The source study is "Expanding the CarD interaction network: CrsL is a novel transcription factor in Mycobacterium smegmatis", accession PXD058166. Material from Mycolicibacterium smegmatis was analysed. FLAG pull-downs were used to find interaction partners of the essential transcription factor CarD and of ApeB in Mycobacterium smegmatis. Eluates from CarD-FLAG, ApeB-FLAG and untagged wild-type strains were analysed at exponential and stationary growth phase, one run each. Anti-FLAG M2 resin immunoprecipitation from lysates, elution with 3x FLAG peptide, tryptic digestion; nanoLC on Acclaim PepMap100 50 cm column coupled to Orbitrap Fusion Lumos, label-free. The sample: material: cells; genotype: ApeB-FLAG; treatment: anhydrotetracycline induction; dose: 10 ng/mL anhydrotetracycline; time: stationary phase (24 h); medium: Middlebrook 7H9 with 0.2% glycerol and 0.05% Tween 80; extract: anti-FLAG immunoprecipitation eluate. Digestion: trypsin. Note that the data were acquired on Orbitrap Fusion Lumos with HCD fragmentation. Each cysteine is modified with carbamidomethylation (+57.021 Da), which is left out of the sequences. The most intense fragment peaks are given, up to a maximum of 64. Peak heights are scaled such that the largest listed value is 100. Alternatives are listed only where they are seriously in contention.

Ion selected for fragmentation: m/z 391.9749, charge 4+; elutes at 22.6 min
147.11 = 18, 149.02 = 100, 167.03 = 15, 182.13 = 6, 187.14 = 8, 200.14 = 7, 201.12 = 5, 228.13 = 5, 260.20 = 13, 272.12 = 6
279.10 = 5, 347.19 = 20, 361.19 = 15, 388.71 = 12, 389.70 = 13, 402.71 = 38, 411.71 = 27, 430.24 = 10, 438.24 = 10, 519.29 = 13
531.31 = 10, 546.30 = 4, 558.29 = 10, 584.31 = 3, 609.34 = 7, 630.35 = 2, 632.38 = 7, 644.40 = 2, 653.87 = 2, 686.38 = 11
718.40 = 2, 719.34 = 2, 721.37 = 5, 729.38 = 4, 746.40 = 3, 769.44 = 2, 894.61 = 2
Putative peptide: LREQGHTVIGVDLK
Estimated confidence: 0.99
Modifications: none | Chemical formula: C68H117N21O21 | Precursor error: -1.8 ppm | Matched intensity: 33% | Cleavages seen: 8 of 13 | Measured neutral mass: 1563.870 Da | Residues whose order the peaks leave open: L1-G5, V11-D12
Ions assigned: [(402.71, "b7-H2O^2"), (411.71, "b7^2"), (147.11, "y1"), (361.19, "b6^2"), (260.20, "y2"), (531.31, "y5"), (272.12, "internal-GVD"), (721.37, "b6"), (546.30, "b10^2"), (584.31, "b5"), (644.40, "y6")]